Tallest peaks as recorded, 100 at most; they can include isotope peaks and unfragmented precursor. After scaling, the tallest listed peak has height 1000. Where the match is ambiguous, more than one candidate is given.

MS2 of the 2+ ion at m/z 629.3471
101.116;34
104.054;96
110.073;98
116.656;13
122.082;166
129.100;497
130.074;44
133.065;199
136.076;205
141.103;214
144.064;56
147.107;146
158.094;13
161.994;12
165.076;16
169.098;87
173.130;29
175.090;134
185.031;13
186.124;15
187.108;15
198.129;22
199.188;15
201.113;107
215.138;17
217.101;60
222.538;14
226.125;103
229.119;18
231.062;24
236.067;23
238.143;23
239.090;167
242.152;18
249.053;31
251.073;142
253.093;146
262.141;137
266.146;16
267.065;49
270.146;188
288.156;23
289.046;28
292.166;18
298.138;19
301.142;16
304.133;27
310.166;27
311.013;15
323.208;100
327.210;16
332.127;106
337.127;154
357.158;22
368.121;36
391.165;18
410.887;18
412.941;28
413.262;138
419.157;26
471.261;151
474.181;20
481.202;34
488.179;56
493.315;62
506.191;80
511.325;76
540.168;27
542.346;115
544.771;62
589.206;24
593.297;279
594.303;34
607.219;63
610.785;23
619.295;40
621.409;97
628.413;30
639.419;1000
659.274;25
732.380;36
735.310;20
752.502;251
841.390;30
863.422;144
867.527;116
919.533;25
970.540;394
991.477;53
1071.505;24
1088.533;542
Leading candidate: SSICDIPPKGLK
Confidence: very likely
PTMs: none | Monoisotopic mass: 1256.6799 Da | Cleavages seen: 4 of 11 | Measured neutral mass: 1256.680 Da | Order taken from the database: S1-I3, P7-K12
Matched peaks: 639.42 (y6); 752.50 (y7); 867.53 (y8); 970.54 (y9); 288.16 (b3); 391.17 (b4); 506.19 (b5); 270.15 (b3-H2O); 488.18 (b5-H2O); 304.13 (internal SIC); 323.21 (internal PPK); 332.13 (internal ICD); 419.16 (internal SICD); 493.32 (internal PPKGL)

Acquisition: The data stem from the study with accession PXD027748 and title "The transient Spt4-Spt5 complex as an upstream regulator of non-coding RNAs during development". This one is from Paramecium tetraurelia. Sample details: material: whole-cell extract; time: beginning of sexual cycle (meiosis); medium: WGP medium, then starved; extract: anti-FLAG immunoprecipitate. The protease here was trypsin. Spectra were acquired on Q Exactive.